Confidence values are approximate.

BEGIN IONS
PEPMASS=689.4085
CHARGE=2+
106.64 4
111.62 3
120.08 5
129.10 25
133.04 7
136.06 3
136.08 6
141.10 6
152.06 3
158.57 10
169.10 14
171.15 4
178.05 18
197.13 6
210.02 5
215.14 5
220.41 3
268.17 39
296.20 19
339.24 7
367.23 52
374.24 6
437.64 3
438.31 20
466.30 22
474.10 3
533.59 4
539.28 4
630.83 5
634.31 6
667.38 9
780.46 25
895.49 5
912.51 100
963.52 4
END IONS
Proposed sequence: APVVVPAGVDVKIN
Conf.: 0.85
Alternative assignments: other (0.15)
Elemental formula: C63H108N16O18
Theoretical neutral mass: 1376.8028 Da
Bond coverage: 5 of 13
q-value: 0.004
Species: Escherichia coli
Neutral mass: 1376.802 Da
Peak assignments: {"141.10": "a2", "169.10": "b2", "197.13": "int PV", "268.17": "b3", "296.20": "int PVV", "339.24": "a4", "367.23": "b4", "374.24": "y3", "438.31": "a5", "466.30": "b5", "539.28": "int PAGVDV", "895.49": "y9-17", "912.51": "y9"}

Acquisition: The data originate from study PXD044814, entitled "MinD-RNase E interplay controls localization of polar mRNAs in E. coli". Organism(s): Escherichia coli. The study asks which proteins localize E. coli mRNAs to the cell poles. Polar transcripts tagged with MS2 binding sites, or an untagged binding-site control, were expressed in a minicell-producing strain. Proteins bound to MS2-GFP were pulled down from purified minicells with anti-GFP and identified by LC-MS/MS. Recorded for this sample: strain: chi1488 (minicell-producing); material: minicells (cell poles); extract: anti-GFP pull-down of MS2-GFP-bound RNA, on-bead tryptic digest. Protein cleavage by trypsin. MS/MS acquired on Q Exactive Plus. Peaks come from MaxQuant's processed lists, in which most multiply charged fragments are given as 1+.